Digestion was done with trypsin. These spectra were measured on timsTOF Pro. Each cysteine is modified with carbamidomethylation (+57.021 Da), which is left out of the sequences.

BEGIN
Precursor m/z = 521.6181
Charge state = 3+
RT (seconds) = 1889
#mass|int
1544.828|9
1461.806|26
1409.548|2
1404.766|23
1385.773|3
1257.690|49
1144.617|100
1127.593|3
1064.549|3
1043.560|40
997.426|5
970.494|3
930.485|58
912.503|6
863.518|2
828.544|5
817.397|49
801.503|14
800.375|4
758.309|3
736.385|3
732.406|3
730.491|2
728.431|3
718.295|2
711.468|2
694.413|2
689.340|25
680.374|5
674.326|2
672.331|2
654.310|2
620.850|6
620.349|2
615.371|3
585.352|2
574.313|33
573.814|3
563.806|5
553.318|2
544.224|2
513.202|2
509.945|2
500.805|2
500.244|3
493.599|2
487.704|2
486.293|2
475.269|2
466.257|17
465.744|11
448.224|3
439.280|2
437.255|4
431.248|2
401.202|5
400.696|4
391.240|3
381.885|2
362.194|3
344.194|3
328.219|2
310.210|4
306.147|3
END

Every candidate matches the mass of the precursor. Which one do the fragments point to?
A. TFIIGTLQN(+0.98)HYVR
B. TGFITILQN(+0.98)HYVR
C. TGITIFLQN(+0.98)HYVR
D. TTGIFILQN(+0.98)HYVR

Answer: B

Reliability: very strong
Labelled peaks: 306.147 (b3); 400.696 (y6-NH3²⁺); 437.255 (y3); 465.744 (y7²⁺); 563.806 (b10²⁺); 574.313 (y4); 620.349 (y10-H2O²⁺); 620.850 (y10-NH3²⁺); 689.340 (y5); 728.431 (b7-H2O); 800.375 (y6-NH3); 817.397 (y6); 930.485 (y7); 1043.560 (y8); 1127.593 (y9-NH3); 1144.617 (y9); 1257.690 (y10); 1404.766 (y11); 1461.806 (y12)